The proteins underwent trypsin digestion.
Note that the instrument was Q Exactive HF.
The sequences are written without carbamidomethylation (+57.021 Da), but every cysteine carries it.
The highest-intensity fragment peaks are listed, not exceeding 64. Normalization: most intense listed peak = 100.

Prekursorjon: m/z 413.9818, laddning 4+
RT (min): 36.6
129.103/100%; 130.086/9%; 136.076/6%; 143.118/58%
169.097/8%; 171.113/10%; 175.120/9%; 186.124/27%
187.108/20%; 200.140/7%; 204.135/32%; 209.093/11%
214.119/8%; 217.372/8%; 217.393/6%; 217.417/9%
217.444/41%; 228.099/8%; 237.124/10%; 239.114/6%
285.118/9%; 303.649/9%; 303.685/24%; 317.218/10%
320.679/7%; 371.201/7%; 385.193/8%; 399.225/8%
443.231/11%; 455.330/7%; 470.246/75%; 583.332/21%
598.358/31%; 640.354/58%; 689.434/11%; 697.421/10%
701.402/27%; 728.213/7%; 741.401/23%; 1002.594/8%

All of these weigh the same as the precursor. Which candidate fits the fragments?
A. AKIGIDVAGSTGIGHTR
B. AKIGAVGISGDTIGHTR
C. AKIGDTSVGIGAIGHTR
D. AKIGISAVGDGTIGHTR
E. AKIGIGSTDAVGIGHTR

Answer A: AKIGIDVAGSTGIGHTR. b and y ions matched: 12 for A, 4 for B, 4 for C, 6 for D and 7 for E.

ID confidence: very strong, 99%
Ion assignments: 470.246: y4, 640.354: y6, 598.358: b6, 741.401: y7, 583.332: y5, 443.231: y9^2, 697.421: b7, 175.120: y1, 399.225: internal IGID, 214.119: y6^3, 200.140: b2, 320.679: y6^2, 371.201: y7^2